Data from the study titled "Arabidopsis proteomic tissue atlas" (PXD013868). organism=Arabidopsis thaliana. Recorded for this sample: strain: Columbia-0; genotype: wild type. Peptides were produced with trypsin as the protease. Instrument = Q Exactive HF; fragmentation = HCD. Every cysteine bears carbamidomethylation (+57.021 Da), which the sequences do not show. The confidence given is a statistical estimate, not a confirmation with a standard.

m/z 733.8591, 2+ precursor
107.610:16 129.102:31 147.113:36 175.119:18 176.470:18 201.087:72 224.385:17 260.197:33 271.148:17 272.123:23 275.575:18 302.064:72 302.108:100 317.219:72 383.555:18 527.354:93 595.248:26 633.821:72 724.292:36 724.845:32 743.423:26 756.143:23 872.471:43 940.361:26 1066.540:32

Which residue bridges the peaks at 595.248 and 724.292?
Difference 129.044, in line with glutamate (E) (residue mass 129.043).

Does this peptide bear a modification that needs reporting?
No.

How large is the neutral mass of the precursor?
With 1.00728 as the proton mass, (m/z − 1.00728) × 2 = 1465.704 Da.

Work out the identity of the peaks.
y1: 147.113
y2: 260.197
y3: 317.219
y5: 527.354
y7: 743.423
y8: 872.471
y10: 1066.540
y12++: 633.821
b2: 201.087
b3: 272.123
b6: 595.248
b7: 724.292
b9: 940.361
y1-H2O: 129.102
p-H2O++: 724.845

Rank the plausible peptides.
AEAEGHESEPIGLK [confident]

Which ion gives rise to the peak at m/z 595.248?
mz=595.248; ion=b6; description=the first 6 residues (AEAEGH), charge 1+